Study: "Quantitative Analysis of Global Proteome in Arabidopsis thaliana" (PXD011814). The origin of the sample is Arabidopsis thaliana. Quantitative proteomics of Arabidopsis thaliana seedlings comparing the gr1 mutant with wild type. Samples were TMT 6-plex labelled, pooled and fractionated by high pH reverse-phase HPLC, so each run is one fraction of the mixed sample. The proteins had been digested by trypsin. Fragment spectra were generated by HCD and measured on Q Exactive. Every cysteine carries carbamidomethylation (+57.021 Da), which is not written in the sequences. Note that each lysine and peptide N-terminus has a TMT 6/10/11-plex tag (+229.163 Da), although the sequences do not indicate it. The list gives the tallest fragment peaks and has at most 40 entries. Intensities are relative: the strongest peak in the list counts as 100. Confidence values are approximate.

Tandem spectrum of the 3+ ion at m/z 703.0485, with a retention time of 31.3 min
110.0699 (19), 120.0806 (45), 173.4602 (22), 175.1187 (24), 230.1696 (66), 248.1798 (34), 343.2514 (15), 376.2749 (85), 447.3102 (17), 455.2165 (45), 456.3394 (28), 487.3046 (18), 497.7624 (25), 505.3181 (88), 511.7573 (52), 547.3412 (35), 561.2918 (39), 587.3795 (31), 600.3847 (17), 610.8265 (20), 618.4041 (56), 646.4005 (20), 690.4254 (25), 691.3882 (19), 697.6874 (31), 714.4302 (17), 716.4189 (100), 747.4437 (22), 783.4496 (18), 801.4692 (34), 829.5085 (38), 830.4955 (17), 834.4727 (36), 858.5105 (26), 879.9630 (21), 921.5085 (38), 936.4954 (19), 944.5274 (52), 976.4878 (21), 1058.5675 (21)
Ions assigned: 376.2749 is y1, 505.3181 is y2, 618.4041 is y3, 747.4437 is y4, 834.4727 is y5, 921.5085 is y6, 343.2514 is b1, 456.3394 is b2, 587.3795 is b3, 716.4189 is b4, 829.5085 is b5, 944.5274 is b6, 1058.5675 is b7, 487.3046 is y2-H2O, 600.3847 is y3-H2O, 230.1696 is cleaved tag
Proposed peptide: LLMEIDNQSSEIEK
Confidence: 99%
Modified residues: only the fixed ones | Elemental formula: C85[13C]8H157N19[15N]2O31S | Calculated monoisotopic mass: 2106.1284 Da | Precursor mass error: -2.3 ppm | Share of listed intensity explained: 53% | Backbone bonds with an ion: 13 of 13 | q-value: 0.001 | Precursor neutral mass: 2106.124 Da | Order not shown by the fragments: none